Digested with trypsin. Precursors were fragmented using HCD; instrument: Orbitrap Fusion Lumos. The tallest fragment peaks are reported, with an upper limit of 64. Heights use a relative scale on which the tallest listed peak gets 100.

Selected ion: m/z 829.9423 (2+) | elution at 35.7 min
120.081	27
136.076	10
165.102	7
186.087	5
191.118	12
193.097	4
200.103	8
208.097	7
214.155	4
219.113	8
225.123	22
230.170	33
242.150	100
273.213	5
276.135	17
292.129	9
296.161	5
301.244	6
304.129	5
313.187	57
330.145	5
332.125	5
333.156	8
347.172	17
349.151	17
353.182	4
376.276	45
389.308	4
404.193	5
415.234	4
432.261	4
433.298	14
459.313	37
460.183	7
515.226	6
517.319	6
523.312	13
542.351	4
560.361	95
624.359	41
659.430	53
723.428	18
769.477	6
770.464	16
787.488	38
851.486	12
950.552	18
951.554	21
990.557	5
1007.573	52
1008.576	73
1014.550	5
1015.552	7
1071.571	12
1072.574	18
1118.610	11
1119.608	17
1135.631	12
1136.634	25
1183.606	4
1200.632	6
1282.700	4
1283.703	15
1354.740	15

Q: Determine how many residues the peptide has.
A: The peptide is 12 residues long.

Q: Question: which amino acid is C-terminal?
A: K (lysine).

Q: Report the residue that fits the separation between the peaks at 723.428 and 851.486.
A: gap=128.058; residue=glutamine (Q); residue mass=128.059

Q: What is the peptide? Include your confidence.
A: LQAFQGYQVTM(+15.99)K(+229.16)
Est. probability: 99%

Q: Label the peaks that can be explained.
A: 120.081 -> immonium F, 136.076 -> immonium Y, 214.155 -> a2, 225.123 -> b2-17, 230.170 -> tag ion, 242.150 -> b2, 296.161 -> b3-17, 313.187 -> b3, 333.156 -> int FQG, 347.172 -> int QAF, 349.151 -> int QGY, 376.276 -> y1, 404.193 -> int AFQG, 459.313 -> y2-64, 523.312 -> y2, 560.361 -> y3-64, 624.359 -> y3, 659.430 -> y4-64, 723.428 -> y4, 787.488 -> y5-64, 851.486 -> y5, 950.552 -> y6-64, 951.554 -> y6-64 iso1, 1007.573 -> y7-64, 1014.550 -> y6, 1071.571 -> y7, 1135.631 -> y8-64, 1282.700 -> y9-64

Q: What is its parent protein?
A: Ornithine transcarbamylase, mitochondrial (Otc, P11725), residues 278 to 289.